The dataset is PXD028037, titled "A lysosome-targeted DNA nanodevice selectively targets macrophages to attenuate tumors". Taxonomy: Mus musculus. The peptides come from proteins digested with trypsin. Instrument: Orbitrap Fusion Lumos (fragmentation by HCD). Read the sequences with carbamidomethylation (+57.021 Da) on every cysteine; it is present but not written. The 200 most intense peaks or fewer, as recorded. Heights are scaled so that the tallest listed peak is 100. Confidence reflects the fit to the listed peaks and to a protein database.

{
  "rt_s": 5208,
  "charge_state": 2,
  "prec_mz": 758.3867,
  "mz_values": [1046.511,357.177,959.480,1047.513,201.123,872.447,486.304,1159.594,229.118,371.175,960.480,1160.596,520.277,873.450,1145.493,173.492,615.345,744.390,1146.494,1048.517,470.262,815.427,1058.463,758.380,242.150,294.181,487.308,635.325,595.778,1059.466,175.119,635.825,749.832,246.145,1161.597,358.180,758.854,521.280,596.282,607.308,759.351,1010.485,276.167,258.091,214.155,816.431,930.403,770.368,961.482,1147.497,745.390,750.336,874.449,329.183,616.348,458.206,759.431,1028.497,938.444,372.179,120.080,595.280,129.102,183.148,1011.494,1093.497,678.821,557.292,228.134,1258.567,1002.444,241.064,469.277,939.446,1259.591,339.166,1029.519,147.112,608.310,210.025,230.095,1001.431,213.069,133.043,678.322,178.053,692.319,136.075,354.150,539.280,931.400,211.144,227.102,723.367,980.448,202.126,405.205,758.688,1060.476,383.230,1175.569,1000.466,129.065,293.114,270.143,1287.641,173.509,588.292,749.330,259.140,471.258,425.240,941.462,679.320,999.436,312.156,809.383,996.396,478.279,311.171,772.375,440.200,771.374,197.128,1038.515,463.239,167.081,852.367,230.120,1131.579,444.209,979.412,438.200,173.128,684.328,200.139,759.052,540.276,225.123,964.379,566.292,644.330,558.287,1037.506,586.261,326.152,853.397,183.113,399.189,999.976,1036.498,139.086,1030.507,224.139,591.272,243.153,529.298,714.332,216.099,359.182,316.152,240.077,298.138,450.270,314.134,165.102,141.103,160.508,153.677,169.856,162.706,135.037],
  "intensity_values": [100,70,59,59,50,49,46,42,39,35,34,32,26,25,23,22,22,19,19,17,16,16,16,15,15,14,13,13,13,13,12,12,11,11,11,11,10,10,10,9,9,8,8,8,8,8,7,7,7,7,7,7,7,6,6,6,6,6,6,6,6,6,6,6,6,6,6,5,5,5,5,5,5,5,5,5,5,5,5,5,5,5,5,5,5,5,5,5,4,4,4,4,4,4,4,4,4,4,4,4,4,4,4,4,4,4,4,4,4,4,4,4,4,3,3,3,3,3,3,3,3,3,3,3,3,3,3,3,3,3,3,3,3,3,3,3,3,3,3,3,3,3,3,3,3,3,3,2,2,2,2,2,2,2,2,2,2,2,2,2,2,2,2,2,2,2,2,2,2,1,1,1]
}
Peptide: DLQLSSGAEEPITR - very high
Modified residues: none | Chemical formula: C63H106N18O25 | Calculated monoisotopic mass: 1514.7577 Da | Mass error: +0.8 ppm | Share of listed intensity explained: 58% | Cleavages seen: 11 of 13 | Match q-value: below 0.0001 | Measured neutral mass: 1514.759 Da | Order taken from the database: D1-L2, P11-I12
Ions assigned:
| m/z | ion |
|---|---|
| 175.119 | y1 |
| 276.167 | y2 |
| 486.304 | y4 |
| 615.345 | y5 |
| 744.390 | y6 |
| 815.427 | y7 |
| 872.447 | y8 |
| 959.480 | y9 |
| 1046.511 | y10 |
| 1159.594 | y11 |
| 229.118 | b2 |
| 357.177 | b3 |
| 470.262 | b4 |
| 557.292 | b5 |
| 644.330 | b6 |
| 259.140 | y2-NH3 |
| 469.277 | y4-NH3 |
| 941.462 | y9-H2O |
| 1028.497 | y10-H2O |
| 635.325 | y12-H2O^2 |
| 339.166 | b3-H2O |
| 539.280 | b5-H2O |
| 201.123 | a2 |
| 329.183 | a3 |
| 529.298 | a5 |
| 129.065 | internal GA |
| 183.148 | internal PI-CO |
| 211.144 | internal PI |
| 214.155 | internal LQ-CO |
| 216.099 | internal SGA |
| 227.102 | internal EP |
| 242.150 | internal LQ |
| 202.126 | a2 13C |
| 230.120 | b2 13C |
| 243.153 | internal LQ 13C |
| 358.180 | b3 13C |
| 359.182 | b3 13C2 |
| 487.308 | y4 13C |
| 616.348 | y5 13C |
| 635.825 | y12-H2O^2 13C |
| 745.390 | y6 13C |
| 816.431 | y7 13C |
| 873.450 | y8 13C |
| 874.449 | y8 13C2 |
| 960.480 | y9 13C |
| 961.482 | y9 13C2 |
| 1047.513 | y10 13C |
| 1048.517 | y10 13C2 |
| 1160.596 | y11 13C |
| 1161.597 | y11 13C2 |